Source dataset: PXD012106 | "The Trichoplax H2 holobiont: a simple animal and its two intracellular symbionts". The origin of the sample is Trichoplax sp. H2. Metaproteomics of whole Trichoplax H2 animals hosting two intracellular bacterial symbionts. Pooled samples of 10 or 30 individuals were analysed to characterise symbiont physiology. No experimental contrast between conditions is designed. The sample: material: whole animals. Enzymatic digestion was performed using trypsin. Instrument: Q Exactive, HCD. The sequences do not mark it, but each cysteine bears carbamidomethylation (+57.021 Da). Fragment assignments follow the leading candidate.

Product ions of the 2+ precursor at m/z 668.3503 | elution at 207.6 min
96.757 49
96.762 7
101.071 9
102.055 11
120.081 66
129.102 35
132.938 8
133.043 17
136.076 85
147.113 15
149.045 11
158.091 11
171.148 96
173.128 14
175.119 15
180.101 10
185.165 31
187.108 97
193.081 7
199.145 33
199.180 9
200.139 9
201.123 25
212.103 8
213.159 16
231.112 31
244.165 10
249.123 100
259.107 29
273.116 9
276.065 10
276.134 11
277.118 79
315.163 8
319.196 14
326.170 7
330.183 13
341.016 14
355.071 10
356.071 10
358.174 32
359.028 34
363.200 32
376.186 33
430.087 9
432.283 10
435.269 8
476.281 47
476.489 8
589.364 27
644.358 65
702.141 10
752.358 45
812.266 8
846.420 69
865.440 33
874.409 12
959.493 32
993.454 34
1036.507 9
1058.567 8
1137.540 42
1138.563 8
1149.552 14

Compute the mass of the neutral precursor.
First m/z − 1.00728, then × 2: 1334.686 Da.

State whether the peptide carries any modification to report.
No modification to report.

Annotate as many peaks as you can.
120.081: imm(F)
158.091: y1-NH3+
171.148: a2+
175.119: y1+
199.145: b2+
315.163: int NLS
435.269: y3+
752.358: y6+
865.440: y7+
1036.507: y9+

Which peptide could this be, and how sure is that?
1) VVTGNLSDDFLR (prob. 95%)
Probable co-eluting peptide: EFVISDPDITAK (2+, m/z 667.85): y1+ 147.113, b2+ 277.118, y3+ 319.196, b3+ 376.186, y4+ 432.283, y6+ 644.358, y8+ 846.420, y10+ 1058.567